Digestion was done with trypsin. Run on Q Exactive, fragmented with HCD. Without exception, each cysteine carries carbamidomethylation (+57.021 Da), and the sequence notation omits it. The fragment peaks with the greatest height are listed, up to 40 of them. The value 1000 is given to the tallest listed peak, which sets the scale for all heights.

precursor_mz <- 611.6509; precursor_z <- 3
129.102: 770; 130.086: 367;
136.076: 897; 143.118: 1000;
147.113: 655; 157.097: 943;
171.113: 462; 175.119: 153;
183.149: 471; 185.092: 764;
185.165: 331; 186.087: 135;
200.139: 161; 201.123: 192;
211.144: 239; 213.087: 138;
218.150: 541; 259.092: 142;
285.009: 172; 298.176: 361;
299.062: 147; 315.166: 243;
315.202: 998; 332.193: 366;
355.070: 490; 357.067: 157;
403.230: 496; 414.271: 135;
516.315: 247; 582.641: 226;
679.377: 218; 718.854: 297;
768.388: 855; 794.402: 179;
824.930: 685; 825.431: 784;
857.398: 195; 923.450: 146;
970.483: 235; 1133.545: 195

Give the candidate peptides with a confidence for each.
SPLVDREIEDYLANAK (99%)

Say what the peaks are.
y1-H2O at 129.102, y1-NH3 at 130.086, imm(Y) at 136.076, y1 at 147.113, a2 at 157.097, internal PL-CO at 183.149, b2 at 185.092, internal AN at 186.087, y2-H2O at 200.139, y2-NH3 at 201.123, internal PL at 211.144, y2 at 218.150, b3 at 298.176, y3-NH3 at 315.166, y3 at 332.193, y4 at 403.230, y5 at 516.315, y15+++ at 582.641, y6 at 679.377, y12++ at 718.854, y13++ at 768.388, y7 at 794.402, y14++ at 824.930, y14++ isotope at 825.431, y8 at 923.450